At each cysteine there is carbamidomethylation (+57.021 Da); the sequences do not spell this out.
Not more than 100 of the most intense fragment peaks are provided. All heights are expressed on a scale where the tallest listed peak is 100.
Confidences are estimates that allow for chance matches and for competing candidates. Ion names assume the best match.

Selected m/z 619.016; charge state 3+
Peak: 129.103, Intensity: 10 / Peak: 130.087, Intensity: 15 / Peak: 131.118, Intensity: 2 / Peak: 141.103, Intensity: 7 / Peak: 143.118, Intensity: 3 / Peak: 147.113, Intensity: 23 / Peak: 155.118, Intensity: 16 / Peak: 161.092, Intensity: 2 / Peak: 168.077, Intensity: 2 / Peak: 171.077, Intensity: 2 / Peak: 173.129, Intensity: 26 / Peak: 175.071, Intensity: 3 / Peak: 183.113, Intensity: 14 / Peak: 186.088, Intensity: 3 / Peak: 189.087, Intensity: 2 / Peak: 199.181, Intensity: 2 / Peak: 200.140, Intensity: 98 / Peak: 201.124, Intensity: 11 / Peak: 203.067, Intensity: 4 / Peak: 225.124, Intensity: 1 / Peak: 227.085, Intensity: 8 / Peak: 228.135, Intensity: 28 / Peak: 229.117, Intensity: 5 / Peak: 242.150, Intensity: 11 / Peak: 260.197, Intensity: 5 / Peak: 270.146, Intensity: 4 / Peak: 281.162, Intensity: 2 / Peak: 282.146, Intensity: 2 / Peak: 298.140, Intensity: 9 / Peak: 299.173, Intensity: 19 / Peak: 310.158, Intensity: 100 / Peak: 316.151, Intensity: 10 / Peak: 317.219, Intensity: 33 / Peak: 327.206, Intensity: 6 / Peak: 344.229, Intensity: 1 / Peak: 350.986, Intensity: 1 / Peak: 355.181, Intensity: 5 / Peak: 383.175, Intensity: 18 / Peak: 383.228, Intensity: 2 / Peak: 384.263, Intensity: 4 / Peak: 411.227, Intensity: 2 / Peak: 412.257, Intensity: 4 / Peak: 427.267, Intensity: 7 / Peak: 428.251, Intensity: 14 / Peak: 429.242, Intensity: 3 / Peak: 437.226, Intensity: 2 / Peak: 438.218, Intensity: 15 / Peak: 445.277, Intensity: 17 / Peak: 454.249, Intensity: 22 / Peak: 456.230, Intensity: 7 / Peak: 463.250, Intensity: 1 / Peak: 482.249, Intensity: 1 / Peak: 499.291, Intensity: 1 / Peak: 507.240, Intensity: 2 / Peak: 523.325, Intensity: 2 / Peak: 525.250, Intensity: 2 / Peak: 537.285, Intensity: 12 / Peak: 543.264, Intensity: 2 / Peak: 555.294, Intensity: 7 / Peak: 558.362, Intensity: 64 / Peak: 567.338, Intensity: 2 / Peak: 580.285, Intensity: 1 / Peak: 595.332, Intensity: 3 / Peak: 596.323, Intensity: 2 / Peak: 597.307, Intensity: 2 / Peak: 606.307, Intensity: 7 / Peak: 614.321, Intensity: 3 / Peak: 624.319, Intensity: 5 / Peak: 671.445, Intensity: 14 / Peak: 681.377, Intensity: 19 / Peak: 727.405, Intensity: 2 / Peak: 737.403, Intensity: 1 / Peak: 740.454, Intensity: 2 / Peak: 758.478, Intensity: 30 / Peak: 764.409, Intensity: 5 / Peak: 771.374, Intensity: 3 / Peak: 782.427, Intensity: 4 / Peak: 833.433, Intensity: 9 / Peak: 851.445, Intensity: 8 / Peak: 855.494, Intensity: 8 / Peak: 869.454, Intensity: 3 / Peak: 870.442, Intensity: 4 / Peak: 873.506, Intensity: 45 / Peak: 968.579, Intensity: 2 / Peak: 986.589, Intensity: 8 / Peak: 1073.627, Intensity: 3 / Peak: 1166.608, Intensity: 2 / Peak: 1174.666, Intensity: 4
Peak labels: y1 +K 147.11, y2 +I 260.20, y3 +G 317.22, y4 +Q 445.28, y5 +L 558.36, y6 +I 671.45, y7 +S 758.48, y8 +D 873.51, y9 +L 986.59, y10 +S 1073.63, y11 +T 1174.67, b2 +NI 228.14, b3 +V 327.21, b4 +K(bio) 681.38, b5 +T 782.43, b6 +S 869.45, y1-H2O 129.10, y1-NH3 130.09, y4-H2O 427.27, y4-NH3 428.25, y8-H2O 855.49, y9-H2O 968.58, b5-H2O 764.41, b6-H2O 851.45, a2 200.14, internal-TS-CO 161.09, internal-TS-H2O 171.08, internal-SL-CO 173.13, internal-DS-CO 175.07, internal-SL-H2O 183.11, internal-QG 186.09, internal-TS 189.09, internal-SL 201.12, internal-DS 203.07, internal-LD 229.12, internal-LQ 242.15, internal-SLD-H2O 298.14, internal-LQG 299.17, internal-SLD 316.15, internal-ILQG 412.26, internal-K(bio)T-H2O 438.22, internal-VK(bio) 454.25, internal-K(bio)T 456.23, internal-K(bio)TS-H2O 525.25, internal-VK(bio)T-H2O 537.29, internal-K(bio)TS 543.26, internal-VK(bio)T 555.29
Proposed peptide: NIVK(bio)TSLDSILQGIK, probability 0.90
Modified residues: biotinylation on K4; Molecular formula: C82H143N21O25S; Calculated monoisotopic mass: 1854.0285 Da; Matched intensity: 74%; Cleavages seen: 13 of 14; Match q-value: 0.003; Neutral mass: 1854.026 Da; Order not fixed by the main ion series: N1-I2

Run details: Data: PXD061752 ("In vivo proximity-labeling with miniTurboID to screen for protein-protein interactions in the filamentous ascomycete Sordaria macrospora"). Derived from Sordaria macrospora. Conditions of this sample: material: mycelium, biotin affinity-enriched proteins; medium: Biomalt maize medium. The protease here was trypsin. Run on Q Exactive HF. Fragment m/z values are singly charged equivalents where a charge could be assigned, and as recorded otherwise.